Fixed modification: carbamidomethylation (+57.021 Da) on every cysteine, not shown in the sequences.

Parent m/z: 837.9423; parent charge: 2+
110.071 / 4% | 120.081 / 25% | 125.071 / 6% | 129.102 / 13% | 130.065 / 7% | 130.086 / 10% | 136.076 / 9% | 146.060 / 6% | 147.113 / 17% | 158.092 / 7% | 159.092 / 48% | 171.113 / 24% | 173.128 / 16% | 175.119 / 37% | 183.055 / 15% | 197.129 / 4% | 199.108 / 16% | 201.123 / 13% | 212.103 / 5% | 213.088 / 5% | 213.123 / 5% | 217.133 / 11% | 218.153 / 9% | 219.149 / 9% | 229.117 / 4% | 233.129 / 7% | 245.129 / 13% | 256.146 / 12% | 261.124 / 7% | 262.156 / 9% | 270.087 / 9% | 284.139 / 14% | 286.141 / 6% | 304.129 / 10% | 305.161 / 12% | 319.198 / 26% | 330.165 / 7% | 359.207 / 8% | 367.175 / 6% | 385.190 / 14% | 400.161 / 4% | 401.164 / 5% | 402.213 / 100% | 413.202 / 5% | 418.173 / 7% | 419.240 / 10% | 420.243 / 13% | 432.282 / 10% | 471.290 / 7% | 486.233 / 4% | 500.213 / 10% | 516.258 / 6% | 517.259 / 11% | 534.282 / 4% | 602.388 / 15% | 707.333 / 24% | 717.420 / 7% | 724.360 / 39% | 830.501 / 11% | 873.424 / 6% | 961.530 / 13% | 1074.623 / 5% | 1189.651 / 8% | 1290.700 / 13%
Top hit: TPWTDLMLDGLITAK
ID confidence: 0.99
Lower-ranked matches: n/a
PTMs: none; Error: +0.1 ppm; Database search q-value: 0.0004; Source protein: Glycylpeptide N-tetradecanoyltransferase (LOC118279516, A0A2H1WVX7); Residues whose order the peaks leave open: T1-P2, G10-L11
Assignments: 159.092 -> imm. W; 319.198 -> y3; 171.113 -> a2; 147.113 -> y1; 199.108 -> b2; 602.388 -> y6; 385.190 -> b3; 961.530 -> y9; 129.102 -> y1-H2O; 1290.700 -> y12; 201.123 -> y2-NH3; 830.501 -> y8; 130.086 -> y1-NH3; 432.282 -> y4; 500.213 -> int PWTD; 218.153 -> y2; 359.207 -> y7++; 1189.651 -> y11; 717.420 -> y7; 330.165 -> int TDL; 286.141 -> int LDG; 367.175 -> b3-H2O; 1074.623 -> y10; 486.233 -> b4

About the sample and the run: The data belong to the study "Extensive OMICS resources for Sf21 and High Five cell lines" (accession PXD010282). The study's record names Spodoptera frugiperda and Trichoplusia ni. Recorded for this sample: strain: Sf21; material: cells; extract: tryptic peptides, high pH reversed-phase prefractionated; method: MaxQuant Andromeda peak list, HCD FTMS. Digest: trypsin. Processing: isotope clusters collapsed and converted to charge 1; other peaks left as measured.